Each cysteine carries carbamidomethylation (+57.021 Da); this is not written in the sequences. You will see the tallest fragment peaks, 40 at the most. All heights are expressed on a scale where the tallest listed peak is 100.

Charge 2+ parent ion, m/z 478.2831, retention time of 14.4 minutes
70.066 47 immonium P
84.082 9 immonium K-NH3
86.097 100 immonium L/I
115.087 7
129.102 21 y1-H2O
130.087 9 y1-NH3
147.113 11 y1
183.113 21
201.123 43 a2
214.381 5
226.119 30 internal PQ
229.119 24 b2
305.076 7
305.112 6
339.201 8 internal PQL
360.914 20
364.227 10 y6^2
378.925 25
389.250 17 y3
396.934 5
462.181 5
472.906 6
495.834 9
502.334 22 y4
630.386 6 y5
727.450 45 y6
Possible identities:
1. IDPQLNKK | 0.99
Formula: C42H74N12O13 | Calculated monoisotopic mass: 954.5498 Da | Mass error: +1.9 ppm | Matched intensity: 78% | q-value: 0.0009 | Protein's organism: Sordaria macrospora | Measured neutral mass: 954.552 Da | Order taken from the database: I1-D2, N6-K7

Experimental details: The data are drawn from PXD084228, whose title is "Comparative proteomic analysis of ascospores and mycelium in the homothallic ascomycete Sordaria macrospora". The sample is from Sordaria macrospora. Sample conditions: genotype: wild type; medium: SWG medium. The peptides result from digestion with trypsin. Instrument: Q Exactive HF, HCD.